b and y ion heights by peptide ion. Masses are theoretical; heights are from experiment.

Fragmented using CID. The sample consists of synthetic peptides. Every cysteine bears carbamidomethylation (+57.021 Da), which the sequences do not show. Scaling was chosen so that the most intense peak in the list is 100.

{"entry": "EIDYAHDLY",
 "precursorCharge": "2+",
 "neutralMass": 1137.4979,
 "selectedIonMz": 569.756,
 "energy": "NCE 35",
 "peaks": {"957.4312": [100, "b_8"], "618.2882": [91, "y_5"], "896.3785": [91, "y_7"], "182.0812": [87, "y_1"], "547.2511": [39, "y_4"], "781.3515": [39, "y_6"], "479.2193": [35, "b_8²⁺"], "448.6929": [30, "y_7²⁺"], "243.1339": [13, "b_2"], "391.1794": [4, "y_6²⁺"], "844.3472": [4, "b_7"]}}

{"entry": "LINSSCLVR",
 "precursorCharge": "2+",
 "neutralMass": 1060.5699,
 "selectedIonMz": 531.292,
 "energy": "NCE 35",
 "peaks": {"835.4091": [100, "y_7"], "227.1754": [18, "b_2"], "721.3661": [18, "y_6"], "634.3341": [15, "y_5"], "418.2082": [12, "y_7²⁺"], "547.3021": [8, "y_4"], "341.2183": [7, "b_3"], "887.4655": [6, "b_8"], "175.1190": [4, "y_1"], "274.1874": [4, "y_2"], "428.2504": [4, "b_4"], "474.7502": [4, "y_8²⁺"], "387.2714": [2, "y_3"], "515.2824": [2, "b_5"], "788.3971": [2, "b_7"], "948.4931": [1, "y_8"]}}

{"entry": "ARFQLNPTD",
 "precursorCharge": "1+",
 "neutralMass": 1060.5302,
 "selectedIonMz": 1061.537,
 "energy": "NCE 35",
 "peaks": {"730.3995": [100, "b_6"], "928.4999": [69, "b_8"], "503.2725": [25, "b_4"], "616.3566": [25, "b_5"], "375.2139": [17, "b_3"], "332.1452": [11, "y_3"], "827.4523": [9, "b_7"], "446.1881": [6, "y_4"], "834.3992": [6, "y_7"], "990.5003": [2, "y_8"]}}

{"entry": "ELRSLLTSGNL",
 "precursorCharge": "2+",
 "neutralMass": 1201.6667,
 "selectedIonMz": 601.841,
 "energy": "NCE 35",
 "peaks": {"536.2933": [100, "b_10²⁺"], "712.4352": [63, "b_6"], "491.2460": [50, "y_5"], "813.4828": [48, "b_7"], "390.1983": [22, "y_4"], "957.5364": [21, "b_9"], "537.3193": [20, "y_10²⁺"], "900.5149": [19, "b_8"], "399.2350": [10, "b_3"], "1073.6313": [10, "y_10"], "246.1448": [8, "y_2"], "486.2671": [7, "b_4"], "804.4462": [7, "y_8"], "960.5472": [7, "y_9"], "303.1663": [6, "y_3"], "1071.5793": [5, "b_10"], "450.7611": [3, "b_8²⁺"], "479.2718": [3, "b_9²⁺"], "243.1339": [2, "b_2"], "717.4141": [2, "y_7"], "356.7213": [1, "b_6²⁺"], "407.2451": [1, "b_7²⁺"]}}